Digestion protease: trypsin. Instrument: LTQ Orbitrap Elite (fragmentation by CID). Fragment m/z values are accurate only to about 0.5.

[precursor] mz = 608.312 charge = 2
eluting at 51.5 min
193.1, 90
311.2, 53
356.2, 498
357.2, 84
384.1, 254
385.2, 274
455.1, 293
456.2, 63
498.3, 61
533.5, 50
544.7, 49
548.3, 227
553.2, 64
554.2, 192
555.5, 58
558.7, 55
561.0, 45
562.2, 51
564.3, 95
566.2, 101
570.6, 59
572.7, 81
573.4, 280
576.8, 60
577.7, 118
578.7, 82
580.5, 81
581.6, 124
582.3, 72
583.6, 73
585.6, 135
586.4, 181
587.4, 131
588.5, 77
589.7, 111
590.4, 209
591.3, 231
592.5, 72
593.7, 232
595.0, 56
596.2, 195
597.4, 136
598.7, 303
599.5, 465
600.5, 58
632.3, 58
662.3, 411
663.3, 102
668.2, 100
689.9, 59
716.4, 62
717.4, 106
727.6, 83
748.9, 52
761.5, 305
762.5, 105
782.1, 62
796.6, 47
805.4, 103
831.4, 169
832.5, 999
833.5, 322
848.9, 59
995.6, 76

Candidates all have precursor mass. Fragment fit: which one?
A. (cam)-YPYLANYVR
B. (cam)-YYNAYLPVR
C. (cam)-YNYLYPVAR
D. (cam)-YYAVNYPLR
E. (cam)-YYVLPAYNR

The answer is D, (cam)-YYAVNYPLR. Number of matched b and y ions: 3 for A, 4 for B, 2 for C, 12 for D and 5 for E.

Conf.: 85%
Fragment assignments:
y(7)	832.5
a(2)	356.2
parent-H2O²⁺	599.5
y(5)	662.3
y(7) 13C	833.5
y(6)	761.5
b(3)	455.1
y(3)	385.2
b(2)	384.1
y(4)	548.3
b(4)	554.2
b(6)	831.4
y(6) 13C	762.5
y(5) 13C	663.3
b(5)	668.2
a(1)	193.1
y(8)	995.6
b(3) 13C	456.2
y(8)²⁺	498.3